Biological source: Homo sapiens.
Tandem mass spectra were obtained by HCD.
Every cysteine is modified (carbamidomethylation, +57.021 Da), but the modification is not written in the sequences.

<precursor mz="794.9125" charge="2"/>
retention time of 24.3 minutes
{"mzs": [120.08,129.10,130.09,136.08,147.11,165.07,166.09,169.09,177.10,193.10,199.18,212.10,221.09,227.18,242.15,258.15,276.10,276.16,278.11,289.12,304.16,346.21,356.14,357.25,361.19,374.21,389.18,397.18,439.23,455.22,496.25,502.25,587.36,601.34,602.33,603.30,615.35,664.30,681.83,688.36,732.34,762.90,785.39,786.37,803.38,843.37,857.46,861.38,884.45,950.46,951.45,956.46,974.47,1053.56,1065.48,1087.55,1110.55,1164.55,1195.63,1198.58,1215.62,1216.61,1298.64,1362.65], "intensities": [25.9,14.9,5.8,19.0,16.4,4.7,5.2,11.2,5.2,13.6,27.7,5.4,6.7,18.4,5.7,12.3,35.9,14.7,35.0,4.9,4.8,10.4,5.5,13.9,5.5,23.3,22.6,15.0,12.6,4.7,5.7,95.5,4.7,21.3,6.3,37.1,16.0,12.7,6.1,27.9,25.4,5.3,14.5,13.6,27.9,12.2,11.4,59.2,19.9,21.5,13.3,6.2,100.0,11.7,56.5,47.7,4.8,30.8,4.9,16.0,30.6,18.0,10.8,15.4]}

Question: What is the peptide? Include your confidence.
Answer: LIM(+15.99)QLLEETPEEK
Certainty: near certain
Competing matches: none close

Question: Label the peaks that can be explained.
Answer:
- y8, 974.47
- y4, 502.25
- y7, 861.38
- y9, 1087.55
- y5, 603.30
- int(M(+15.99)Q), 276.10
- y10, 1215.62
- a2, 199.18
- y6, 732.34
- b3, 374.21
- int(IM(+15.99)Q), 389.18
- b2, 227.18
- y1, 147.11
- y10-NH3, 1198.58
- b5, 615.35
- y11, 1362.65
- y1-H2O, 129.10
- y2, 276.16
- y2-H2O, 258.15
- y7-H2O, 843.37
- y11-CH4SO, 1298.64
- y8-H2O, 956.46
- y11^2, 681.83
- y1-NH3, 130.09
- int(QL), 242.15
- int(PEE), 356.14
- a5, 587.36

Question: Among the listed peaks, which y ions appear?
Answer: y1, y2, y4, y5, y6, y7, y8, y9, y10 and y11.

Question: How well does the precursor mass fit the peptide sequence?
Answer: The calculated value is m/z 794.9106, and the resulting error is +2.4 ppm.